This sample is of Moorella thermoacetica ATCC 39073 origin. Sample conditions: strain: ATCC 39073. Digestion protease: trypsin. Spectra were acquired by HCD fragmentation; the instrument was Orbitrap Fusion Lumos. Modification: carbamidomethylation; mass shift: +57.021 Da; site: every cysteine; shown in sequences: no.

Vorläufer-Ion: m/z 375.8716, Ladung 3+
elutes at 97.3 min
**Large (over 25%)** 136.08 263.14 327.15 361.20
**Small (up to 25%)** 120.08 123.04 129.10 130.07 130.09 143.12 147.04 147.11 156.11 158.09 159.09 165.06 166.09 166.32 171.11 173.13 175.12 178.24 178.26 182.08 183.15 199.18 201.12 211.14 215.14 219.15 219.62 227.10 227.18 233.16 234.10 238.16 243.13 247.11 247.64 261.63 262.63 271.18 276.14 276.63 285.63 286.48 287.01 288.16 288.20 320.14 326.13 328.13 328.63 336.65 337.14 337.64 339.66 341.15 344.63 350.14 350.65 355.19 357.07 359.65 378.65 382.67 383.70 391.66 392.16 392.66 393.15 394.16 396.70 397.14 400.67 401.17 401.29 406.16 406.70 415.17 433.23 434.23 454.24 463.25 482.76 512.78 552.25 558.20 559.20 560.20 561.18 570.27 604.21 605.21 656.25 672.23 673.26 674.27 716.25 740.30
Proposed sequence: TVLIMELIR, carrying a calcium ion in place of two protons (+37.947 Da) at an undetermined site (confidence 90%)
Labelled peaks: {"175.12": "y1+", "288.20": "y2+", "401.29": "y3+", "201.12": "b2+", "463.25": "y7++", "454.24": "y7-H2O++", "173.13": "a2+", "158.09": "y1-NH3+", "512.78": "y8++", "406.70": "y6++", "271.18": "y2-NH3+"}